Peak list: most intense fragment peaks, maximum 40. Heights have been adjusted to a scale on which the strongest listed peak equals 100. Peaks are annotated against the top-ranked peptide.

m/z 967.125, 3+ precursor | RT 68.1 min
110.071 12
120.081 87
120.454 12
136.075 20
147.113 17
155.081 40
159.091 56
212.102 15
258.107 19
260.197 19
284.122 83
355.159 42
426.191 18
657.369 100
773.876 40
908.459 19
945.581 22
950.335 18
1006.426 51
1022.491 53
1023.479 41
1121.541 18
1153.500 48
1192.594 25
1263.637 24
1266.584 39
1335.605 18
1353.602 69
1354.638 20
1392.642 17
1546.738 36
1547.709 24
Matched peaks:
| m/z | ion |
|---|---|
| 147.113 | y1 +K |
| 260.197 | y2 +L |
| 657.369 | y5 +PNW |
| 1022.491 | y8 +DSY |
| 1121.541 | y9 +V |
| 1192.594 | y10 +A |
| 1263.637 | y11 +A |
| 1546.738 | y14 +PGE |
| 773.876 | y14^2 |
| 1006.426 | b10 |
| 1153.500 | b11 +F |
| 1266.584 | b12 +L |
| 1353.602 | b13 +S |
| 1335.605 | b13-H2O |
| 155.081 | internal PG |
| 212.102 | internal PN |
| 258.107 | internal GAE |
| 284.122 | internal PGE |
| 355.159 | internal PGEA |
| 110.071 | H immonium |
| 120.081 | F immonium |
| 136.075 | Y immonium |
| 159.091 | W immonium |
Match: WPHAGAEGAEFLSPGEAAVDSYPNWLK (very likely)
Chemical formula: C134H187N33O40; Matched intensity: 83%; Backbone bonds with an ion: 11 of 26; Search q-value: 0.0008; Species: Homo sapiens; Precursor neutral mass: 2898.353 Da

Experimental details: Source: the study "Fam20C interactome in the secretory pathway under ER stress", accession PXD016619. The sample under study is from Homo sapiens. Experimental condition: strain: HepG2; material: cells; genotype: FLAG-tagged Fam20C overexpression; extract: anti-FLAG immunoprecipitation, in-gel digest. Protein cleavage by trypsin. For these measurements the instrument was Q Exactive and fragmentation was done by HCD.